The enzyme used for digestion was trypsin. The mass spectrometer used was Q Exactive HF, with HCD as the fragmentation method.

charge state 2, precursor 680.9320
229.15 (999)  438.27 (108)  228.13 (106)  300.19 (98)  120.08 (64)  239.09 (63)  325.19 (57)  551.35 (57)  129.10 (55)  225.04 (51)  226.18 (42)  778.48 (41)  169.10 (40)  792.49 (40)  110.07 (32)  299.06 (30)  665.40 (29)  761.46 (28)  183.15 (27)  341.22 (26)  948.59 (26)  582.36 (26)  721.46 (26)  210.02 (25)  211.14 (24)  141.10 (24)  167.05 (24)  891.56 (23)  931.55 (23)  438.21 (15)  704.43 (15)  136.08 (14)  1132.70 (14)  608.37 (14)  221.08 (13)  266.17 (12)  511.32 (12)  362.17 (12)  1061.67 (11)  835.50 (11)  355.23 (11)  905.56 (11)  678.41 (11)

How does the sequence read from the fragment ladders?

At charge 2+, a precursor m/z of 680.9320 gives a neutral mass of 1359.849 Da.

Here is the b series, read from the N-terminus and starting from a proton (1.007):
b2 228.13: +227.12 = possibly A + R, or L/I + N, or Q + V
b3 341.22: +113.09 = L/I
b4 438.27: +97.05 = P
b5 551.35: +113.08 = L/I
b6 665.40: +114.05 = N
b7 778.48: +113.08 = L/I
b8 891.56: +113.08 = L/I
b9 948.59: +57.03 = G
b10 1061.67: +113.08 = L/I
b11 1132.70: +71.03 = A
Delta (MH+ - H2O - last b): 210.15 = possibly L/I + P

From these steps alone: {227.12}LPLNLLGLA{210.15}. Leu and Ile weigh the same, so both are written L.

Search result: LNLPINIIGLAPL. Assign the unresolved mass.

- LN: calculated 227.127, observed 227.12
- PL: calculated 210.137, observed 210.15
Whole peptide: calculated 1359.849 Da, measured 1359.849.

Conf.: high
Peak annotations: 229.15 [y2], 300.19 [y3], 228.13 [b2], 341.22 [b3], 438.27 [b4], 551.35 [b5], 665.40 [b6], 778.48 [b7], 891.56 [b8], 948.59 [b9], 1061.67 [b10], 1132.70 [b11], 211.14 [y2-H2O], 761.46 [b7-NH3], 931.55 [b9-NH3], 141.10 [AP-CO internal], 169.10 [AP internal], 325.19 [NLP internal], 355.23 [IGLA internal], 608.37 [PINIIG internal]